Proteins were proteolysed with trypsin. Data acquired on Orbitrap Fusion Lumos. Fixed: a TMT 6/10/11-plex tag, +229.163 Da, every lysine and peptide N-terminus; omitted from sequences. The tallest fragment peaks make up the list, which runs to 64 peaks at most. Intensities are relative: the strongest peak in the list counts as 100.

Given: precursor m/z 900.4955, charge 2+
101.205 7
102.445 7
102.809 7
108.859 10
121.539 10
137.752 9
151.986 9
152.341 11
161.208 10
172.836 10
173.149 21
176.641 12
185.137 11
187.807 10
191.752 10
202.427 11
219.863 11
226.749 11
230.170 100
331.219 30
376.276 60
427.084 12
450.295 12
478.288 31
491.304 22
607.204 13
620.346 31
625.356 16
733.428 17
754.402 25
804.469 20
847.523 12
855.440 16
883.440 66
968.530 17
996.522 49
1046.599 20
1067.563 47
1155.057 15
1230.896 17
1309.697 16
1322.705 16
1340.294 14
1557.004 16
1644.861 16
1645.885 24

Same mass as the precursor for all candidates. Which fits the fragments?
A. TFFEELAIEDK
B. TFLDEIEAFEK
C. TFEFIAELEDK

A

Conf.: secure, 99%
Labelled peaks: 376.276 y1, 491.304 y2, 620.346 y3, 733.428 y4, 804.469 y5, 1046.599 y7, 1322.705 y9, 331.219 b1, 478.288 b2, 625.356 b3, 754.402 b4, 883.440 b5, 996.522 b6, 1067.563 b7, 1309.697 b9, 450.295 a2, 968.530 a6, 230.170 cleaved tag